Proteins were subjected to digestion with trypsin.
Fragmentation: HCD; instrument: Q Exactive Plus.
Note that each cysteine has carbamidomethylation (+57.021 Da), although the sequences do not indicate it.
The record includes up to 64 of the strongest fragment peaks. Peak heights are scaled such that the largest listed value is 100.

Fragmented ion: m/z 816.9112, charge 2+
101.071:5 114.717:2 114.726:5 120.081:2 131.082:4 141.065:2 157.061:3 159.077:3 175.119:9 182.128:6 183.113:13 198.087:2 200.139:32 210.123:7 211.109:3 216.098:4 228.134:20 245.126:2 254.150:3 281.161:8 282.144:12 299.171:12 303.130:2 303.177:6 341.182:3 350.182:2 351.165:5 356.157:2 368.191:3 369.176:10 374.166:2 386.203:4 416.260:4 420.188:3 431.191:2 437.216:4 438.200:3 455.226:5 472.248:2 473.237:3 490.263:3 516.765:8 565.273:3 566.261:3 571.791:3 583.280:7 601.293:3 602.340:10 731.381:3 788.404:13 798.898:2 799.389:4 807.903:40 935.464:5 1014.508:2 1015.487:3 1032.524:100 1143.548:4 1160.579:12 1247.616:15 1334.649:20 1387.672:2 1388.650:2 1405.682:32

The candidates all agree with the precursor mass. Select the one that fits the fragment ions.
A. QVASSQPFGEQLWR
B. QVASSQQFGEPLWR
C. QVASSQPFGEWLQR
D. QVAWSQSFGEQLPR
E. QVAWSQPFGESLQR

QVASSQPFGEWLQR, candidate C. b and y ions with a match: 16 for A, 12 for B, 18 for C, 5 for D and 7 for E.

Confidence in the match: 99%
Peaks accounted for: 175.119 is y1 +R, 303.177 is y2 +Q, 416.260 is y3 +L, 602.340 is y4 +W, 731.381 is y5 +E, 788.404 is y6 +G, 935.464 is y7 +F, 1032.524 is y8 +P, 516.765 is y8++, 1160.579 is y9 +Q, 1247.616 is y10 +S, 1334.649 is y11 +S, 1405.682 is y12 +A, 228.134 is b2 +QV, 299.171 is b3 +A, 386.203 is b4 +S, 473.237 is b5 +S, 601.293 is b6 +Q, 1014.508 is y8-H2O, 1143.548 is y9-NH3, 571.791 is y9-H2O++, 1387.672 is y12-H2O, 1388.650 is y12-NH3, 210.123 is b2-H2O, 211.109 is b2-NH3, 281.161 is b3-H2O, 282.144 is b3-NH3, 368.191 is b4-H2O, 369.176 is b4-NH3, 455.226 is b5-H2O, 583.280 is b6-H2O, 101.071 is a1, 200.139 is a2, 807.903 is prec-H2O++, 131.082 is internal AS-CO, 141.065 is internal AS-H2O, 159.077 is internal AS, 198.087 is internal SQ-H2O, 216.098 is internal SQ, 245.126 is internal PF, 303.130 is internal SSQ, 374.166 is internal ASSQ, 431.191 is internal PFGE, 120.081 is imm F